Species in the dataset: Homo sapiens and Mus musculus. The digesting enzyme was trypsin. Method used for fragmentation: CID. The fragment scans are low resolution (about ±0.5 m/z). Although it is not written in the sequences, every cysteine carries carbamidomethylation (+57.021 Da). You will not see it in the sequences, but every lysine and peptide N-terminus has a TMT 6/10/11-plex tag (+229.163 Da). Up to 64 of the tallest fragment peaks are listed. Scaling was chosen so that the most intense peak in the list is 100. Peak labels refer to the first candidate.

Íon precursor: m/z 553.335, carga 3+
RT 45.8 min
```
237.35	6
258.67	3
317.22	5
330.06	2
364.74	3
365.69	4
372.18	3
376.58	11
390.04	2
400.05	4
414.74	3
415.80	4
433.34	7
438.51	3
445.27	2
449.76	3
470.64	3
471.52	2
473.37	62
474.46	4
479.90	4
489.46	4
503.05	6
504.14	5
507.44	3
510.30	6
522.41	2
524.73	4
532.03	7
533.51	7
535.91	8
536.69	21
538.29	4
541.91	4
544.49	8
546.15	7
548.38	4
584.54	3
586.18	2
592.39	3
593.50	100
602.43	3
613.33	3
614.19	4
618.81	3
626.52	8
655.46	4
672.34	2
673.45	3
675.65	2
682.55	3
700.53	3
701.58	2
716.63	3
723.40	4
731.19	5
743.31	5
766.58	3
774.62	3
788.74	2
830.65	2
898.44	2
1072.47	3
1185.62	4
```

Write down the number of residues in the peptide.
Residues: 11.

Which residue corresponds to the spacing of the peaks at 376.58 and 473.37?
Here the gap is 96.79, a match for proline (P) with its residue mass of 97.05.

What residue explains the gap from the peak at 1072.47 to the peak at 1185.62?
A residue mass of 113.08, that of leucine or isoleucine (L/I), matches the observed gap of 113.15.

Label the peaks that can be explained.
{"376.58": "y1 +K", "473.37": "y2 +P", "700.53": "y4 +NL", "414.74": "y5^2 +Q", "317.22": "b1 +S", "743.31": "b5", "1072.47": "b8 +SQN", "536.69": "b8^2", "1185.62": "b9 +L", "593.50": "b9^2", "474.46": "y2 iso1"}

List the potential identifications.
SAILESQNLPK
ID confidence: high

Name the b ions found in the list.
b1, b5, b8 and b9.

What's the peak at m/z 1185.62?
m/z: 1185.62 | Ion: b9 | Description: the first 9 residues (SAILESQNL), charge 1+

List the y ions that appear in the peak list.
y1, y2, y4 and y5.

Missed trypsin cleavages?
The peptide contains none.